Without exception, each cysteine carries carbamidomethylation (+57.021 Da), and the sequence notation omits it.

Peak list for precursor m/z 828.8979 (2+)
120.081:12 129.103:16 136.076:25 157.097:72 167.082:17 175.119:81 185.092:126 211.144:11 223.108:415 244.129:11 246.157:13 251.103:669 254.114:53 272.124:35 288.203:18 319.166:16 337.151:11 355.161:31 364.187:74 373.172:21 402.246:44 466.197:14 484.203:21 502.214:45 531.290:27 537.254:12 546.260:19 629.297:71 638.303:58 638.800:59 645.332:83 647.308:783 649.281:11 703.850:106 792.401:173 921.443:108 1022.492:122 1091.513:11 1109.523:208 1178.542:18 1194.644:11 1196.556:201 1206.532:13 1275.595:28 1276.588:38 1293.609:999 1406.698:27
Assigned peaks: 175.119 = y1 +R | 288.203 = y2 +L | 402.246 = y3 +N | 531.290 = y4 +E | 645.332 = y5 +N | 792.401 = y6 +F | 921.443 = y7 +E | 1022.492 = y8 +T | 1109.523 = y9 +S | 1196.556 = y10 +S | 1293.609 = y11 +P | 647.308 = y11 2+ | 1406.698 = y12 +I | 703.850 = y12 2+ | 251.103 = b2 +SY | 364.187 = b3 +I | 1091.513 = y9-H2O | 546.260 = y9-H2O 2+ | 1178.542 = y10-H2O | 1275.595 = y11-H2O | 1276.588 = y11-NH3 | 638.303 = y11-H2O 2+ | 638.800 = y11-NH3 2+ | 223.108 = a2 | 157.097 = PS-CO internal | 167.082 = PS-H2O internal | 185.092 = PS internal | 211.144 = IP internal | 254.114 = PSS-H2O internal | 272.124 = PSS internal | 373.172 = PSST internal | 502.214 = PSSTE internal | 649.281 = PSSTEF internal | 120.081 = Imm-F | 136.076 = Imm-Y
Suggested sequence: SYIPSSTEFNENLR
Reliability: 0.99
Modifications: none; Calculated monoisotopic mass: 1655.7791 Da; Error: +1.3 ppm; Matched intensity: 95%; Bond coverage: 12 of 13; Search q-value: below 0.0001; Protein: Aminoglycoside adenylyltransferase (GPY51_02580, A0A6L9JM53); Organism: Photorhabdus laumondii; Observed mass: 1655.781 Da; Stretches of unproven order: S1-Y2

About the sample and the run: The sample originates from Photorhabdus laumondii. The digestion used trypsin. MS used: Q Exactive.